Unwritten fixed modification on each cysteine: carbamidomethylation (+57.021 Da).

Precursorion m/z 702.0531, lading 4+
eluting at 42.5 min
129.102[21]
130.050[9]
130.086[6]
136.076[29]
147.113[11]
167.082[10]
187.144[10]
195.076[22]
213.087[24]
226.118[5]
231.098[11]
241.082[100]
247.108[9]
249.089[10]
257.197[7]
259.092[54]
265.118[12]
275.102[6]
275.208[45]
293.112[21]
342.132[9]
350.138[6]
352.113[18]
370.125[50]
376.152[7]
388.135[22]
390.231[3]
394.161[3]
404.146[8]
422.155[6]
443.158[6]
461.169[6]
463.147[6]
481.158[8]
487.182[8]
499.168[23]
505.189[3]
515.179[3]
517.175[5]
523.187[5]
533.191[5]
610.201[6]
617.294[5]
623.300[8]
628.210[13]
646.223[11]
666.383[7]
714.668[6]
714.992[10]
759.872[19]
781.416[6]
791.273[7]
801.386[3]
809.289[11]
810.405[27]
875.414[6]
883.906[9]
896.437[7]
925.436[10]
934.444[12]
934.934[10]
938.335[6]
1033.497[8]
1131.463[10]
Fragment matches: y1 147.113; y2 275.208; y3 390.231; y5 666.383; y6 781.416; y7 896.437; y8 1033.497; y13^2 759.872; y14^2 810.405; y15^2 883.906; y16^2 934.444; y16^3 623.300; b2 259.092; b3 388.135; b4 517.175; b5 646.223; b6 809.289; b7 938.335; y1-H2O 129.102; y1-NH3 130.086; y2-H2O 257.197; y14-H2O^2 801.386; y15-NH3^2 875.414; y16-H2O^2 925.436; b2-H2O 241.082; b3-H2O 370.125; b4-H2O 499.168; b5-H2O 628.210; b6-H2O 791.273; a2 231.098; internal-TM(ox) 249.089; internal-EY-CO 265.118; internal-EY-H2O 275.102; internal-EY 293.112; internal-TM(ox)T 350.138; internal-YET-H2O 376.152; internal-YET 394.161; internal-EEY-H2O 404.146; internal-EEY 422.155; immonium Y 136.076
Putative IDs:
1) EEEEEYETM(ox)TIGESVHDDLYDKK, 99%
Modifications: oxidation on M9
Formula: C118H177N27O50S
Intensity explained: 75%
From protein: Pre-rRNA-processing protein TSR1 homolog (TSR1, Q2NL82)
Location: 440-462
Observed mass: 2804.183 Da
Residues the ladder does not order: I11-V15, L19-Y20

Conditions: Sample species: Homo sapiens. Fragmented by HCD.